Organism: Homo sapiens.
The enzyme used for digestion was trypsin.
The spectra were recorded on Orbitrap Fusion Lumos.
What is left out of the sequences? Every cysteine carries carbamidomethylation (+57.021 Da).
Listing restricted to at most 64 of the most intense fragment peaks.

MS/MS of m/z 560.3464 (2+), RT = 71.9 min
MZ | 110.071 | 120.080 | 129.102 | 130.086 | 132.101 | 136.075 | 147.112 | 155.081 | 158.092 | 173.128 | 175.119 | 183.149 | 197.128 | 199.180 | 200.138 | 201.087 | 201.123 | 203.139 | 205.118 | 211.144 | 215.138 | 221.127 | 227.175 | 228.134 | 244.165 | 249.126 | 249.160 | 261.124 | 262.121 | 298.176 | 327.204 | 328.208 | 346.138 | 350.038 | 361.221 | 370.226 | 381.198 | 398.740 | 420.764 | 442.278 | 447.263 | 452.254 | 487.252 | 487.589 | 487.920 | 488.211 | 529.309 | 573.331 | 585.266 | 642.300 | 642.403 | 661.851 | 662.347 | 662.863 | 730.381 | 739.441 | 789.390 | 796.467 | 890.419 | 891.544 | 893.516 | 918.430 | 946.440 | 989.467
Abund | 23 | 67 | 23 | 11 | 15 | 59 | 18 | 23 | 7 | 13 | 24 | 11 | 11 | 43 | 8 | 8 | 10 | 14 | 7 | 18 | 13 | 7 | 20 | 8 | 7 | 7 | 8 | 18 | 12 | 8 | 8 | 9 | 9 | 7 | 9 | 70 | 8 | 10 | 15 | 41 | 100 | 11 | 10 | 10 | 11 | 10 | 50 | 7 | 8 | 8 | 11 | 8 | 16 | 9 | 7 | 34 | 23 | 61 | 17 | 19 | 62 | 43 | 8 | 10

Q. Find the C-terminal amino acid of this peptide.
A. Arginine, i.e. R.

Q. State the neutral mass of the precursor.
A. From (m/z − 1.00728) × 2 we get 1118.678 Da.

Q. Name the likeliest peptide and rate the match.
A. LIPGPLSPVAR
Reliability: near certain

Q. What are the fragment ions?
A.
int. PG	155.081
y1-17	158.092
int. LS-28	173.128
y1	175.119
int. IP-28	183.149
int. PV	197.128
a2	199.180
int. LS	201.123
int. IP	211.144
b2	227.175
int. PLS	298.176
y7-18^2	361.221
y7^2	370.226
y8^2	398.740
y4	442.278
y9^2	447.263
y5	529.309
y7	739.441
y8	796.467
y9	893.516